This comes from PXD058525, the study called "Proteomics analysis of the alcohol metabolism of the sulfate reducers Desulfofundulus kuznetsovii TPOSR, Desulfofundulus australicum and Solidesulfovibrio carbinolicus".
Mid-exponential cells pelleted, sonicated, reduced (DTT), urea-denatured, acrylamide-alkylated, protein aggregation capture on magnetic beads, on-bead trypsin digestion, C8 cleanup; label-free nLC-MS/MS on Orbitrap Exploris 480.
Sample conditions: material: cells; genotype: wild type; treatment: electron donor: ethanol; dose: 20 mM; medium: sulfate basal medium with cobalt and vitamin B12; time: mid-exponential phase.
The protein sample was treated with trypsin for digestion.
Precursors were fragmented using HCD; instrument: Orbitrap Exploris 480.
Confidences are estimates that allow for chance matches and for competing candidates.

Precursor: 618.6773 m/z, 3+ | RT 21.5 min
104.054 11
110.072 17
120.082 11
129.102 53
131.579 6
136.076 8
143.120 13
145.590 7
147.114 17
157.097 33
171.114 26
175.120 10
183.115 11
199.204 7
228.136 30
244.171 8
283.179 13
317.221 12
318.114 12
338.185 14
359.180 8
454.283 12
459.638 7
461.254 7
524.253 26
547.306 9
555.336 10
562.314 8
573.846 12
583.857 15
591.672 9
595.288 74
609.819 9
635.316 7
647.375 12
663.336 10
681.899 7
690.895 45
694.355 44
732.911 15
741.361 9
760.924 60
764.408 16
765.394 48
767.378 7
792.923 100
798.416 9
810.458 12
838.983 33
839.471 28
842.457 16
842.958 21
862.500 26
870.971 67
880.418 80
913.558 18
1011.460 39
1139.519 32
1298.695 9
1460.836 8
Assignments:
147.114: y1 +K
317.221: y3 +GL
454.283: y4 +H
573.846: y10^2
647.375: y11^2 +F
690.895: y12^2 +S
764.408: y13^2 +M(+15.99)
792.923: y14^2 +G
842.457: y15^2 +V
870.971: y16^2 +G
171.114: b2 +LG
129.102: y1-H2O
681.899: y12-H2O^2
760.924: y14-CH4SO^2
810.458: y15-CH4SO^2
635.316: b12-H2O^2
143.120: a2
104.054: imm. M
110.072: imm. H
120.082: imm. F
842.958: y15^2 M+1
Possible peptides:
* LGVGM(+15.99)SFQRPPTIHGLK - very strong, 99%
Monoisotopic mass: 1852.9982 Da
Error: +6.4 ppm
Share of listed intensity explained: 42%
Neutral mass: 1853.010 Da
Residues the ladder does not order: Q8-I13, G15-L16